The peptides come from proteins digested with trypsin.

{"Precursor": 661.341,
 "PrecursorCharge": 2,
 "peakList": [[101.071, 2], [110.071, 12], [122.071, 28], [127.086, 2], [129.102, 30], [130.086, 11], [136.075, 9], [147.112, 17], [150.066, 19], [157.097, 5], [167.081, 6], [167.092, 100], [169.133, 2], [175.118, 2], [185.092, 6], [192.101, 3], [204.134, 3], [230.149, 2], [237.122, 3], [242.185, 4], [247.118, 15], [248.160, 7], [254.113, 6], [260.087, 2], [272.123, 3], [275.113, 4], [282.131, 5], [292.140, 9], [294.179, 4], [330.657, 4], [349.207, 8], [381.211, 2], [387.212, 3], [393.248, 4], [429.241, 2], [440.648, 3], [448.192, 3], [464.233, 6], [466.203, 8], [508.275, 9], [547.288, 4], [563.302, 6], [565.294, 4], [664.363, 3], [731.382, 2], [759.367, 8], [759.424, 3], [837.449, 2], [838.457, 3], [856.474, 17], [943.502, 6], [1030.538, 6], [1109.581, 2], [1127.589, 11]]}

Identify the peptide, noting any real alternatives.
GHPSSPPVVDTTK
Match probability: 0.99

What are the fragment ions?
167.092: a2+
129.102: y1-H2O+
856.474: y8+
147.112: y1+
110.071: H immonium
130.086: y1-NH3+
1127.589: y11+
292.140: b3+
508.275: PPVVD internal
349.207: y3+
466.203: b5+
248.160: y2+
254.113: PSS-H2O internal
464.233: y4+
563.302: y5+
185.092: PS internal
943.502: y9+
1030.538: y10+
167.081: PS-H2O internal
282.131: b6++
157.097: PS-CO internal
294.179: PPV internal
393.248: PPVV internal
565.294: PSSPPV internal
330.657: b7++
448.192: b5-H2O+
272.123: PSS internal
838.457: y8-H2O+
759.424: y7+
230.149: y2-H2O+
1109.581: y11-H2O+
381.211: SPPV internal